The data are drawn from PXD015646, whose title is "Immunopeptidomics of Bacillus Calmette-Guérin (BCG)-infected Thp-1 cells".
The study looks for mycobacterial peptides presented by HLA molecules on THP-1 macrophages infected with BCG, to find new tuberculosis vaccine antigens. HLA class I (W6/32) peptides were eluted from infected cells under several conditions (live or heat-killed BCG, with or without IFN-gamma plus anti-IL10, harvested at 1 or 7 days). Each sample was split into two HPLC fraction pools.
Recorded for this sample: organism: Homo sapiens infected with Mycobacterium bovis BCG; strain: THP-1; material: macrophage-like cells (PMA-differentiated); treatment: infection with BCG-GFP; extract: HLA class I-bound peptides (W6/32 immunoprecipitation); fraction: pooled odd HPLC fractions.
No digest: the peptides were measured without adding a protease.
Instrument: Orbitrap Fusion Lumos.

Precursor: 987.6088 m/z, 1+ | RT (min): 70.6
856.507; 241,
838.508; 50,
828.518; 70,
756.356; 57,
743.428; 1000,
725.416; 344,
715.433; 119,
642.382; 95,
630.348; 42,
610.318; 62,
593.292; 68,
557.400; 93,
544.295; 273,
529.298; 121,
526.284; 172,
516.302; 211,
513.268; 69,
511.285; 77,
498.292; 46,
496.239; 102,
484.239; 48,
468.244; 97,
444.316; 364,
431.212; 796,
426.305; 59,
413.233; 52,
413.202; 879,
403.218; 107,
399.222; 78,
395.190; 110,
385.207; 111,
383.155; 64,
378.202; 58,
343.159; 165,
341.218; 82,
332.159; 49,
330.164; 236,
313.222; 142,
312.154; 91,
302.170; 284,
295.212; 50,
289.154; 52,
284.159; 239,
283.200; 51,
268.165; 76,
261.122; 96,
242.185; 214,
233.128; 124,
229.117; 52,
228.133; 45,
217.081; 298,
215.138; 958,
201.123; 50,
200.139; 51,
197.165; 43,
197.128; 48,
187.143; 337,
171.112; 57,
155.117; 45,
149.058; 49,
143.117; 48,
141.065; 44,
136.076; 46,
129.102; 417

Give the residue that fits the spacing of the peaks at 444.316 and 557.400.
Measured gap 113.084 versus residue mass 113.084: a match to leucine or isoleucine (L/I).

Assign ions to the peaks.
444.316,y4
557.400,y5 +I
215.138,b2 +TL
302.170,b3 +S
431.212,b4 +E
544.295,b5 +I
743.428,b7 +KA
856.507,b8 +L
426.305,y4-18
413.202,b4-18
526.284,b5-18
725.416,b7-18
838.508,b8-18
187.143,a2
403.218,a4
516.302,a5
715.433,a7
828.518,a8
200.139,KA internal
201.123,LS internal
217.081,SE internal
242.185,IK internal
312.154,LSE-18 internal
313.222,IKA internal
330.164,LSE internal

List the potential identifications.
TLSEIKALL
Confidence: 0.99